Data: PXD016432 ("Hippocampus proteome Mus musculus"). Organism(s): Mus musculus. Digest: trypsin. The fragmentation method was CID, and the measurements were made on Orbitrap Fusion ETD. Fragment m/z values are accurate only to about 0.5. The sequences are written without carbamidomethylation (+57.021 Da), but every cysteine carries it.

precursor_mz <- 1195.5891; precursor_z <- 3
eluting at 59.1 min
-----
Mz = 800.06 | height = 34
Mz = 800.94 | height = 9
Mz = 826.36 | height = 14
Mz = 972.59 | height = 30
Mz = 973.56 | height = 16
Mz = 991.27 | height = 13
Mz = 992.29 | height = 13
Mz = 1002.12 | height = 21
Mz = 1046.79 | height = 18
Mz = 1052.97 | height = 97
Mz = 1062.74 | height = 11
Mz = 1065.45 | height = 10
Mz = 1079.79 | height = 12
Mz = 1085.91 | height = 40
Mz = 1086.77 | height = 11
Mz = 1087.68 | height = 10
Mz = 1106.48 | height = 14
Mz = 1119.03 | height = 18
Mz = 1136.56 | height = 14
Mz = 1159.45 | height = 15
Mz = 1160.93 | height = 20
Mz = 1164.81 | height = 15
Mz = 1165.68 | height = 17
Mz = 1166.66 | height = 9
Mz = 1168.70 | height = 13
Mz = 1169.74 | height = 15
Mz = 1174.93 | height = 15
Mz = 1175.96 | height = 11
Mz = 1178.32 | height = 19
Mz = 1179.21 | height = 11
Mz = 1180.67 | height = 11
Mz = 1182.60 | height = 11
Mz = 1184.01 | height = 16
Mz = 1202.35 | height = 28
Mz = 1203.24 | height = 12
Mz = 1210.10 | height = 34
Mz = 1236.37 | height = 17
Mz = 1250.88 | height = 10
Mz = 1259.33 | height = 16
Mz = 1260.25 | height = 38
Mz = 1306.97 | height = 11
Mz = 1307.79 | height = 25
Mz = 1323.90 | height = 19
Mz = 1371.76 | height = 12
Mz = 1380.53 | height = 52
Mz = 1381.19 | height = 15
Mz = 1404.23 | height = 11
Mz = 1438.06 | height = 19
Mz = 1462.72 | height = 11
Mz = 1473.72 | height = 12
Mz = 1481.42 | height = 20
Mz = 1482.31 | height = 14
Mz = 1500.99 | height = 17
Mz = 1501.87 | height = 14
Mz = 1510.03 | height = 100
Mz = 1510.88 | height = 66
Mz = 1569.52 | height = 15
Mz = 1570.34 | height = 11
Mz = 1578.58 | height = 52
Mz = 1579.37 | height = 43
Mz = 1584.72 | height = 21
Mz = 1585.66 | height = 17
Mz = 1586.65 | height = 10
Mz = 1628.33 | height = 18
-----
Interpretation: ACVVHGSDLKDMTSEQLDEILRDHTEIVFAR
Match confidence: 0.90
Modified residues: only the fixed ones; Molecular formula: C152H246N44O52S2; Mass error: +1.5 ppm; Bonds covered: 10 of 30; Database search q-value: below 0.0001; Protein: Sodium/potassium-transporting ATPase subunit alpha-2 (Atp1a2, Q6PIE5); Residues: 659-689; Taxon: Mus musculus; Measured neutral mass: 3583.745 Da; Order not shown by the fragments: A1-V4, K10-D11, T13-D18, E19-D23, H24-R31
Interpreted peaks: 800.06: y13^2 | 826.36: b8 | 972.59: y8 | 973.56: y8 isotope | 1052.97: y27^3 | 1085.91: y18^2 or y28^3 | 1136.56: y19^2 | 1182.60: b11 | 1202.35: y20^2 | 1323.90: y22^2 | 1380.53: y23^2 | 1438.06: y24^2 | 1481.42: y25^2 | 1510.03: y26^2 | 1578.58: y27^2